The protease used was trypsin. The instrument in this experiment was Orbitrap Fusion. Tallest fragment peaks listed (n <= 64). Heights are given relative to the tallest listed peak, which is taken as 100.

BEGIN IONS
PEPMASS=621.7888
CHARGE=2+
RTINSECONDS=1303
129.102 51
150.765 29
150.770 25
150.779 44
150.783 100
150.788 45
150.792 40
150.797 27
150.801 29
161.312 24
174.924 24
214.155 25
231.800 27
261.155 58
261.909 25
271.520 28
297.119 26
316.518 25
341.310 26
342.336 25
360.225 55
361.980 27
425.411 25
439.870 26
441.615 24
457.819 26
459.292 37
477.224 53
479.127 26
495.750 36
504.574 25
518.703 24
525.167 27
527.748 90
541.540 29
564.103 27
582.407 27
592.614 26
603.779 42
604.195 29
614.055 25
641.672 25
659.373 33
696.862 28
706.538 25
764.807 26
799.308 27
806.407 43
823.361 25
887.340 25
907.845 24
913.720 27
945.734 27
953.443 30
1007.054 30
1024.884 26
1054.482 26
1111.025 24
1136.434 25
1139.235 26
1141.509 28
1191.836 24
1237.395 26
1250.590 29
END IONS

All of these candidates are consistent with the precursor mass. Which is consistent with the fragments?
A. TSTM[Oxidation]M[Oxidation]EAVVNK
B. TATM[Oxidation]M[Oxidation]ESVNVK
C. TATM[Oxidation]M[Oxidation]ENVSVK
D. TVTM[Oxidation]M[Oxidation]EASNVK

The peptide is TSTM[Oxidation]M[Oxidation]EAVVNK (A).

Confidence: 0.99
Marked peaks:
y2 261.155
y3 360.225
y4 459.292
y6 659.373
y7 806.407
y8 953.443
y8^2+ 477.224
y9 1054.482
y9^2+ 527.748
y1-H2O 129.102
y9-CH4SO^2+ 495.750
int TM[Oxidation]M[Oxidation]E 525.167